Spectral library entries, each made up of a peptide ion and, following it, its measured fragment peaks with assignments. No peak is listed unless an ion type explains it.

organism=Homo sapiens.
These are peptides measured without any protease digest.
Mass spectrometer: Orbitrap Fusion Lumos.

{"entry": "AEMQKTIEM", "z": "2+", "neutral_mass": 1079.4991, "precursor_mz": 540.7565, "ions": [[102.054, 19.5, "imm E"], [104.053, 25.7, "imm M"], [150.058, 63.2, "y1+"], [173.092, 83.2, "a2+"], [201.087, 100.0, "b2+"], [261.090, 65.4, "y2-H2O+"], [279.100, 13.5, "y2+"], [440.715, 22.2, "y7++"], [472.274, 16.3, "internal-KTIE"], [621.328, 46.8, "y5+"], [671.318, 17.9, "b6-H2O+"], [689.327, 27.1, "b6+"], [731.374, 73.8, "y6-H2O+"], [749.385, 55.7, "y6+"], [784.400, 42.4, "b7-H2O+"], [802.408, 43.0, "b7+"], [880.424, 87.8, "y7+"], [931.460, 53.9, "b8+"]]}
P(correct): 99%